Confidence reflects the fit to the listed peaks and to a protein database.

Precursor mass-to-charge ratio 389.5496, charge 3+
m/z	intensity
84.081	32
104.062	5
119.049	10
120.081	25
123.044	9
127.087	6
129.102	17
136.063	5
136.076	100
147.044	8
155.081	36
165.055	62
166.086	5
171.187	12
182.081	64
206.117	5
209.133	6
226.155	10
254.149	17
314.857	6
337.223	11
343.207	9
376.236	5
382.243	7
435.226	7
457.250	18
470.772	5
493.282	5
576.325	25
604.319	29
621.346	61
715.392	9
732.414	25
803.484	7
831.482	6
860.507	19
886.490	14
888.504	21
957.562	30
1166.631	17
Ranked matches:
  RVSNFKPGVY: 0.99
PTMs: none; Elemental formula: C54H83N15O14; Error: +2.2 ppm; Matched intensity: 52%; Bond coverage: 6 of 9; Protein: Transcription elongation factor SPT4 (SUPT4H1, P63272); Residues: 76-85; Precursor neutral mass: 1165.627 Da
Labelled peaks: 84.08 (imm K-NH3); 120.08 (b2-NH3^2); 136.08 (imm Y); 182.08 (y1); 254.15 (PGV internal); 343.21 (b3); 382.24 (KPGV internal); 435.23 (y4); 457.25 (b4); 493.28 (b9^2); 576.33 (a5); 604.32 (b5); 715.39 (b6-NH3); 732.41 (b6); 886.49 (b8); 1166.63 (parent)

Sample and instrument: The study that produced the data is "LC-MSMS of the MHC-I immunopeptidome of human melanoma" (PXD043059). The specimen is from Homo sapiens. Sample conditions: extract: MHC class I immunoprecipitated peptides. Was there a digestion step? No, the peptides were measured without protease treatment. The instrument was orbitrap.